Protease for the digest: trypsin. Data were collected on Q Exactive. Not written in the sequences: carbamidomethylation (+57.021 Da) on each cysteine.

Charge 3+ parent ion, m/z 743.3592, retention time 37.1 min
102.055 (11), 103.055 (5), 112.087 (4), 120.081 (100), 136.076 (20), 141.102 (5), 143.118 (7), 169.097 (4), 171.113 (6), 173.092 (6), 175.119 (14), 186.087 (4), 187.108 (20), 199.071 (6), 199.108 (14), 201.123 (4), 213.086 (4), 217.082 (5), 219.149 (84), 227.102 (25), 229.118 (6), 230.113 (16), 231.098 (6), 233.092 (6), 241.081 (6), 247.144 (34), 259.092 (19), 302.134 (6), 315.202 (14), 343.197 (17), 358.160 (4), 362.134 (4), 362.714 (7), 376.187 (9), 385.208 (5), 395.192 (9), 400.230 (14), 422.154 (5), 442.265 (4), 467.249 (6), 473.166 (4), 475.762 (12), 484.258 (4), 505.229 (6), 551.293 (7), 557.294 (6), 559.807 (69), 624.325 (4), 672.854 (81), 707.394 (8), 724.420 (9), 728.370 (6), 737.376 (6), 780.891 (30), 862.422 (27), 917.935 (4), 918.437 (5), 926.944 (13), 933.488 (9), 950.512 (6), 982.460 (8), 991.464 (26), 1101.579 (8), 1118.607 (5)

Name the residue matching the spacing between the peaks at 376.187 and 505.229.
The separation is 129.042, consistent with glutamate (E) at residue mass 129.043.

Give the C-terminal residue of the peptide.
The residue is arginine (R).

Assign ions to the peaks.
  175.119 y1
  400.230 y3
  724.420 y6
  362.714 y6(2+)
  950.512 y8
  475.762 y8(2+)
  1118.607 y10
  559.807 y10(2+)
  624.325 y11(2+)
  672.854 y12(2+)
  737.376 y13(2+)
  780.891 y14(2+)
  862.422 y15(2+)
  926.944 y16(2+)
  991.464 y17(2+)
  247.144 b2
  376.187 b3
  505.229 b4
  707.394 y6-NH3
  933.488 y8-NH3
  467.249 y8-NH3(2+)
  1101.579 y10-NH3
  551.293 y10-NH3(2+)
  728.370 y13-H2O(2+)
  917.935 y16-H2O(2+)
  918.437 y16-NH3(2+)
  982.460 y17-H2O(2+)
  219.149 a2
  141.102 internal PA-CO
  169.097 internal PA
  199.071 internal SE-H2O
  199.108 internal EP-CO
  201.123 internal VE-CO
  217.082 internal SE
  227.102 internal EP
  229.118 internal VE
  231.098 internal EE-CO
  241.081 internal EE-H2O
  259.092 internal EE
  358.160 internal VEE
  395.192 internal PEPA
  422.154 internal EEY
  102.055 imm E
  112.087 imm R-NH3
  120.081 imm F
  136.076 imm Y

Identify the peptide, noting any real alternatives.
#1 FVEEYSEPEPAPEPARPQR, 99%

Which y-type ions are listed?
y1, y3, y6, y8, y10, y11, y12, y13, y14, y15, y16 and y17.

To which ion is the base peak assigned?
For m/z 120.081, the assignment is imm F: the immonium ion of phenylalanine.